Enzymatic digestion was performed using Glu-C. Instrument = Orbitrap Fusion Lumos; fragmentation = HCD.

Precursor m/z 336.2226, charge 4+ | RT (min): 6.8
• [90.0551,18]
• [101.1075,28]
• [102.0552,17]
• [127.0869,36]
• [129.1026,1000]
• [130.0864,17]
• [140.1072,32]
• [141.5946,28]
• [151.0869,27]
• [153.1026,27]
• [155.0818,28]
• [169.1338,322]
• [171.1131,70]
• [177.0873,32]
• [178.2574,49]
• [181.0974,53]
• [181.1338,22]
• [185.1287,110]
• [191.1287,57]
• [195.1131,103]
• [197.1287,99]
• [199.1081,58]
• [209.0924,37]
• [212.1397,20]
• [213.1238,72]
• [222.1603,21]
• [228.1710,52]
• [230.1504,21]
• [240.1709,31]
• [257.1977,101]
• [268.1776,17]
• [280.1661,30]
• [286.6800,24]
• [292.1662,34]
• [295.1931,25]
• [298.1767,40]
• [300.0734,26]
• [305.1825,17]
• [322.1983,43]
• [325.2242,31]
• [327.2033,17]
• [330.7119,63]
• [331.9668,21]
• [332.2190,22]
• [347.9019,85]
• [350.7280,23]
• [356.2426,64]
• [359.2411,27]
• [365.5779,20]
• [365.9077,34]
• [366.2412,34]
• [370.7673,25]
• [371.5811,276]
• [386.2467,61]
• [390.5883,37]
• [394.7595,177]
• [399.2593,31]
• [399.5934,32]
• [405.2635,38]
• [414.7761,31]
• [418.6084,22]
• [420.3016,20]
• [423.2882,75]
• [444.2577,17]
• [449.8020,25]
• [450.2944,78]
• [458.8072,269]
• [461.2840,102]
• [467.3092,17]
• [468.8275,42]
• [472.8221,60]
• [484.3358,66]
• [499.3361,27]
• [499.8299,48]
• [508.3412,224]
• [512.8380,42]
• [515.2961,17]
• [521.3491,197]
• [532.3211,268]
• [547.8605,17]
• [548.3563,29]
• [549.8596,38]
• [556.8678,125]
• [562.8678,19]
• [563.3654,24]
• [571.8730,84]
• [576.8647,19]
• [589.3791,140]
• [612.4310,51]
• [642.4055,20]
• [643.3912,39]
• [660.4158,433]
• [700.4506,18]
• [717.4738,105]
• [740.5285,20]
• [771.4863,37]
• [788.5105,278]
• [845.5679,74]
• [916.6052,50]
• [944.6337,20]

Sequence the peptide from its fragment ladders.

Precursor m/z = 336.2226, charge = 4+, neutral mass = 1340.861 Da.

The y-ion series, read from the C-terminus, with a start of 19.018 (water plus a proton):
y1 90.0551: +71.0373 = A
y2 177.0873: +87.0322 = S
y3 305.1825: +128.0952 = K
y4 461.2840: +156.1015 = R
y5 532.3211: +71.0371 = A
y6 660.4158: +128.0947 = K
y7 788.5105: +128.0947 = K
y8 916.6052: +128.0947 = K
MH+ - last y ion: 425.26 = a gap that this step does not resolve

Start at 1.007 (a proton) and follow the b series from the N-terminus:
b2 230.1504: +229.1431 = a gap that may be K + T (this step gives no order)
b3 327.2033: +97.0529 = P

From b 327.2033, y 916.6052 and the neutral mass: 99.07 = V

Sequence with mass gaps: [gap 229.1431]PVKKKARKSA.

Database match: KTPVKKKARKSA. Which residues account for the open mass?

229.1431 Da is KT, whose residues add up to 229.143.
Its calculated mass is 1340.862 Da, and the precursor gives 1340.861.

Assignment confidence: 0.99
Interpreted peaks:
90.0551 y1
177.0873 y2
305.1825 y3
461.2840 y4
532.3211 y5
660.4158 y6
330.7119 y6++
788.5105 y7
394.7595 y7++
916.6052 y8
458.8072 y8++
508.3412 y9++
556.8678 y10++
371.5811 y10+++
405.2635 y11+++
230.1504 b2
327.2033 b3
444.2577 y4-NH3
515.2961 y5-NH3
642.4055 y6-H2O
643.3912 y6-NH3
322.1983 y6-NH3++
771.4863 y7-NH3
386.2467 y7-NH3++
449.8020 y8-H2O++
450.2944 y8-NH3++
499.3361 y9-H2O++
499.8299 y9-NH3++
547.8605 y10-H2O++
548.3563 y10-NH3++
212.1397 b2-H2O
213.1238 b2-NH3
101.1075 a1
331.9668 precursor-NH3++++
169.1338 PV-CO internal
171.1131 TP-CO internal
181.0974 TP-H2O internal
197.1287 PV internal
199.1081 TP internal
228.1710 VK internal
257.1977 KK internal
280.1661 TPV-H2O internal
298.1767 TPV internal
325.2242 PVK internal
356.2426 KAR internal
484.3358 KKAR internal
332.2190 precursor-NH3++++ iso1